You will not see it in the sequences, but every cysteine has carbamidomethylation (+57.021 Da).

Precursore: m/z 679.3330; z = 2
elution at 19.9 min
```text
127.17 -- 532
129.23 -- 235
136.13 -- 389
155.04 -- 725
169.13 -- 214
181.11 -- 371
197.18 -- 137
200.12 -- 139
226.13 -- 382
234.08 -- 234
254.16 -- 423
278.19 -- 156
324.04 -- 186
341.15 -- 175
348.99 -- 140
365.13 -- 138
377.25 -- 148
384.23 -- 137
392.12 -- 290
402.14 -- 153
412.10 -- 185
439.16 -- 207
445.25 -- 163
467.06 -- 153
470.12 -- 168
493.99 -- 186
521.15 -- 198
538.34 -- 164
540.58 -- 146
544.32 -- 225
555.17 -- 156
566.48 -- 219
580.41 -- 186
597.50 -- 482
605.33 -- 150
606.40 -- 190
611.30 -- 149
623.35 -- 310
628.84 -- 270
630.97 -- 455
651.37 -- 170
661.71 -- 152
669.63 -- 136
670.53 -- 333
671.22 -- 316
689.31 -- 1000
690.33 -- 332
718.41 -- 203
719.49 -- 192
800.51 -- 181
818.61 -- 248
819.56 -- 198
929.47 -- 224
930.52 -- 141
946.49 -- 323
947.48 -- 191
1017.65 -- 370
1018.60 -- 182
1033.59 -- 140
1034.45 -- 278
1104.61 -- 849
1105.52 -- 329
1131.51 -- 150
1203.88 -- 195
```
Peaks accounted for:
m/z 689.31: y(7)
m/z 1104.61: y(11)
m/z 155.04: b(2)
m/z 127.17: a(2)
m/z 254.16: b(3)
m/z 226.13: a(3)
m/z 1017.65: y(10)
m/z 670.53: parent-H2O 2+
m/z 690.33: y(7) isotope
m/z 1105.52: y(11) isotope
m/z 946.49: y(9)
m/z 671.22: parent-NH3 2+
m/z 392.12: y(4)
m/z 818.61: y(8)
m/z 129.23: y(1)-H2O
m/z 234.08: y(2)
m/z 929.47: y(9)-NH3
m/z 521.15: y(5)
m/z 947.48: y(9) isotope
m/z 412.10: b(5)
m/z 1018.60: y(10) isotope
m/z 341.15: b(4)
m/z 651.37: b(7)-H2O
m/z 930.52: y(9)-NH3 isotope
m/z 384.23: a(5)
Sequence: GPVSAQEPAESASK - firm, 99%
Modifications: none
Calculated monoisotopic mass: 1356.6521 Da
Error: -0.5 ppm
Explained intensity: 52%
Backbone bonds with an ion: 9 of 13
Residues whose order the peaks leave open: G1-P2, P8-A9, S11-A12, S13-K14

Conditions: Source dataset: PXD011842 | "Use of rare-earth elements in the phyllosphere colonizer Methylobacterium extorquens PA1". Organism of origin: Methylorubrum extorquens PA1. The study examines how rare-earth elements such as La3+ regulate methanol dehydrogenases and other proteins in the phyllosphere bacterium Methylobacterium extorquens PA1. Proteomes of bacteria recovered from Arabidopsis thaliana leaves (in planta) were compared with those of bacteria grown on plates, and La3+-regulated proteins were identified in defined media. Digestion was done with trypsin. Peptides were fragmented with HCD and the spectra were recorded on Orbitrap Fusion. Expect fragment mass errors of up to 0.5 m/z.